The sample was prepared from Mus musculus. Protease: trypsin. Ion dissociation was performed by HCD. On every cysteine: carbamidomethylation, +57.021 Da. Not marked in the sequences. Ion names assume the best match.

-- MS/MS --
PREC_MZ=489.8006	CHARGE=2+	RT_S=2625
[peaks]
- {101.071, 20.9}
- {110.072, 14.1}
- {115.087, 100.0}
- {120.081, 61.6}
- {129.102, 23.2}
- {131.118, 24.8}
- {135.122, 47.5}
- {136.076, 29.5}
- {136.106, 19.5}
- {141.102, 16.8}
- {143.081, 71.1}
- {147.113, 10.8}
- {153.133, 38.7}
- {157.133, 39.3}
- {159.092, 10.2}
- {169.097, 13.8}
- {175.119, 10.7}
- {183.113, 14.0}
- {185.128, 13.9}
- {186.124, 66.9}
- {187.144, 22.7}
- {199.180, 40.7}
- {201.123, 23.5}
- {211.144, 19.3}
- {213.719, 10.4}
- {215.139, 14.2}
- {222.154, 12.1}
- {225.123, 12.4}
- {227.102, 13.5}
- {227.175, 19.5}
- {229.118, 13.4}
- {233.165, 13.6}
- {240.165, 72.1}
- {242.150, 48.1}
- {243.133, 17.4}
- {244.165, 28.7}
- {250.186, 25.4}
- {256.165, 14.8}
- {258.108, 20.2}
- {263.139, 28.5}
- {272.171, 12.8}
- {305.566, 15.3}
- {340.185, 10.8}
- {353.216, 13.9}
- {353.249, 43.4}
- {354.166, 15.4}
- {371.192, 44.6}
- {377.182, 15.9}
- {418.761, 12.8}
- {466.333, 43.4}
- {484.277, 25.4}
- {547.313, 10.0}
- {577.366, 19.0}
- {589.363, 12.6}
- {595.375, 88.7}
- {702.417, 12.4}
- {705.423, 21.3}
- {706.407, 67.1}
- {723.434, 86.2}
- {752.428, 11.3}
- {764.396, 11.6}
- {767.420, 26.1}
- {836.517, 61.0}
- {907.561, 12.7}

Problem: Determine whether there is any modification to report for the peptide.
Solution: Yes, the peptide bears a heavy SILAC label on K9.

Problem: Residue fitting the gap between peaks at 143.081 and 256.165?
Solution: Observed 113.084, residue mass 113.084, matched to leucine or isoleucine (L/I).

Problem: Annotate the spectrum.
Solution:
- imm. Q, 101.071
- a2, 115.087
- y1-H2O, 135.122
- y1-NH3, 136.106
- b2, 143.081
- y1, 153.133
- internal AL-CO, 157.133
- internal LS-H2O, 183.113
- internal AL, 185.128
- internal LL-CO, 199.180
- internal LS, 201.123
- internal EL-CO, 215.139
- y2-H2O, 222.154
- internal EL-H2O, 225.123
- internal LL, 227.175
- y2, 240.165
- internal LQ, 242.150
- internal EL, 243.133
- b3, 256.165
- internal QE, 258.108
- y6-H2O++, 353.216
- y3, 353.249
- internal LQE, 371.192
- y7++, 418.761
- y4, 466.333
- internal LQEL, 484.277
- y5-H2O, 577.366
- y5, 595.375
- y6-H2O, 705.423
- y6-NH3, 706.407
- y6, 723.434
- y7, 836.517
- y8, 907.561

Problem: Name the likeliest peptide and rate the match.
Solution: AALQELLSK(+6.02)
Assignment confidence: 99%
Close rivals: none close

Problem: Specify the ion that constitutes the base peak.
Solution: The identity of the m/z 115.087 peak is a2: the first 2 residues (AA), charge 1+, minus CO.